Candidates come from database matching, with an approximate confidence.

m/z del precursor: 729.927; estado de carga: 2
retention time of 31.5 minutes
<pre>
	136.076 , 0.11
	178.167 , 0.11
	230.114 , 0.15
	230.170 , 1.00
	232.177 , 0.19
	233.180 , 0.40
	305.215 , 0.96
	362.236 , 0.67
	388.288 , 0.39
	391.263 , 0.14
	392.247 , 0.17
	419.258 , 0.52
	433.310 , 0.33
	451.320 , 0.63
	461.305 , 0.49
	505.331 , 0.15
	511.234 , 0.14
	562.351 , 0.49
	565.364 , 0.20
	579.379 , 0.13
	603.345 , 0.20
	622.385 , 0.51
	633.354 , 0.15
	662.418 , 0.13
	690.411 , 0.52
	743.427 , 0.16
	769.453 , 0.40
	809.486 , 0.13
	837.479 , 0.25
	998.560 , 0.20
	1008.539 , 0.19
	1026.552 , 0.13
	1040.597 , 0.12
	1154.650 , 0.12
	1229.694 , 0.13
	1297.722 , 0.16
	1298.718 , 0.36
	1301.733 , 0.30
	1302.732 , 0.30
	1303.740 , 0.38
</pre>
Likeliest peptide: [TMTpro]-GVTQFGNK[TMTpro], secure, 99%
Formula: C53[13C]14H109N13[15N]4O18; Intensity explained: 50%; Protein match: Cleavage and polyadenylation specificity factor subunit 5 (NUDT21, O43809); Position in protein: 16-23; Species: Homo sapiens; Precursor neutral mass: 1457.839 Da; Order not shown by the fragments: none
Annotation: 305.215: tag ion | 362.236: b1 | 433.310: a2 | 451.320: y1 | 461.305: b2 | 562.351: b3 | 565.364: y2 | 622.385: y3 | 662.418: a4 | 690.411: b4 | 769.453: y4 | 809.486: a5 | 837.479: b5 | 998.560: y6 | 1008.539: b7

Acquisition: Species of origin: Homo sapiens. Recorded for this sample: strain: LNCaP; material: nuclear lysate. Digestion was done with trypsin. Recorded with HCD fragmentation (instrument: Orbitrap Exploris 480).